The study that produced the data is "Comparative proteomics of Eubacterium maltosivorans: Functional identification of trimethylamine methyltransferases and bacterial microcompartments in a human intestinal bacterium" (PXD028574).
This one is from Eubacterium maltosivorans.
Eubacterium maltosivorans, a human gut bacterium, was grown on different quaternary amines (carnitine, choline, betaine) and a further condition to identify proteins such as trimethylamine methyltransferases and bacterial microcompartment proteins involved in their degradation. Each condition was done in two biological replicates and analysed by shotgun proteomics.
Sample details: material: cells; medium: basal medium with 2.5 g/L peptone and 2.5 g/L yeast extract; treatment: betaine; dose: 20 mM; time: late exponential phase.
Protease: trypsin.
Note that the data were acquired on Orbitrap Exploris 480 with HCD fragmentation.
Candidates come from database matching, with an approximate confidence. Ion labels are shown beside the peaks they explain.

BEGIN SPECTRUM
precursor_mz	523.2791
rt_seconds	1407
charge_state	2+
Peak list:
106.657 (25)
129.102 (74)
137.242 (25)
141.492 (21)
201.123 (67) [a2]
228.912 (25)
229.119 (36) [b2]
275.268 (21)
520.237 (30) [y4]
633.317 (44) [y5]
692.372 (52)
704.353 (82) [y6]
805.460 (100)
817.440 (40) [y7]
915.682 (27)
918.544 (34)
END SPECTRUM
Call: DILALDETR (secure, 99%)
Monoisotopic mass: 1044.5451 Da | Intensity explained: 43% | Bonds covered: 4 of 8 | Source protein: 4Fe-4S dicluster domain-containing protein (CPZ25_019415, A0A4P9CCI3) | Position in protein: 28-36 | Observed mass: 1044.544 Da